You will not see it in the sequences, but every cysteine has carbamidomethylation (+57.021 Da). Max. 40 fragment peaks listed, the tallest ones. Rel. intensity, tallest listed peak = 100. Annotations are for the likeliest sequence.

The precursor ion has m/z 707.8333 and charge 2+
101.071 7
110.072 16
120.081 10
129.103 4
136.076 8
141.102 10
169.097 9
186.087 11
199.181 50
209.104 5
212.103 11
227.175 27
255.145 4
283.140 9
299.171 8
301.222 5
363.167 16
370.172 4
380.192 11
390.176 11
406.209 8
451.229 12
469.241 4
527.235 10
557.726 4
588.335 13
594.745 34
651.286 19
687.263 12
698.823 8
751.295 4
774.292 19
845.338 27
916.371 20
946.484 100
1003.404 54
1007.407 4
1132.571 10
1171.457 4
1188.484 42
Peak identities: y3 +HAY at 390.18 | y4 +H at 527.24 | y5 +C at 687.26 | y6 +S at 774.29 | y7 +A at 845.34 | y8 +A at 916.37 | y9 +S at 1003.40 | y11 +GQ at 1188.48 | y11(2+) at 594.75 | y12(2+) +L at 651.29 | b2 +LL at 227.18 | y10-17(2+) at 557.73 | y11-17 at 1171.46 | a2 at 199.18 | parent-18(2+) at 698.82 | int(GQ) at 186.09 | int(HA) at 209.10 | int(LGQ) at 299.17 | immonium Q at 101.07 | immonium H at 110.07 | immonium Y at 136.08
Proposed peptide: LLGQSAASCHHAY, almost certain, 99%
Formula: C60H91N19O19S
Calculated monoisotopic mass: 1413.6459 Da
Mass error: +4.3 ppm
Cleavages seen: 9 of 12
Protein's organism: Homo sapiens
Residues whose order the peaks leave open: G3-Q4, H11-Y13

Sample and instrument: Source species: Homo sapiens. Conditions of this sample: fraction: 07. Fragmentation | HCD.